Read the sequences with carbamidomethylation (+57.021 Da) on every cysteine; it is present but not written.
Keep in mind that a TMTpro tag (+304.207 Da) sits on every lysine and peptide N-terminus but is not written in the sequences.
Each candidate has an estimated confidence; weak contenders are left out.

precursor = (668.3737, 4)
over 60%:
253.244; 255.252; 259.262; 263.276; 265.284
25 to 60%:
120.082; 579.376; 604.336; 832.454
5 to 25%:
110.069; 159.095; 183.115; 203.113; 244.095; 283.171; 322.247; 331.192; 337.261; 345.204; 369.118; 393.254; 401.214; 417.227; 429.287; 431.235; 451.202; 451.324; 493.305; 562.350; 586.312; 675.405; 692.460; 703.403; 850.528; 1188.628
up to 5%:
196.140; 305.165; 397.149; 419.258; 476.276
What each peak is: b3 (604.336), y2 (579.376), F immonium (120.082), b5 (832.454), b8 (1188.628), b4 (703.403), y3 (692.460), y2-NH3 (562.350), y5 (850.528), y1 (451.324), a4 (675.405), b1 (419.258), b2 (476.276)
Matches: {"NGQVELNEFLQLMSAIQK": "99%"}
Modifications: only the fixed ones; Elemental formula: C106[13C]14H198N26[15N]4O35S; Error: -1.9 ppm; Explained intensity: 29%; Cleavages seen: 10 of 17; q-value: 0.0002; From protein: Glycerol-3-phosphate dehydrogenase (Gpd2, G3HT22); Position in protein: 676-693; Organism: Cricetulus griseus

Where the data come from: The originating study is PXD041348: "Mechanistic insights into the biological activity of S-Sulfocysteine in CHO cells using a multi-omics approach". The sample was sourced from Cricetulus griseus. The sample: run type: fraction series; strain: CHO-K1 GS; material: cells; extract: tryptic peptides, high pH reversed-phase fraction; fraction: fraction 4. Proteins were digested with trypsin. Data were collected on timsTOF Pro.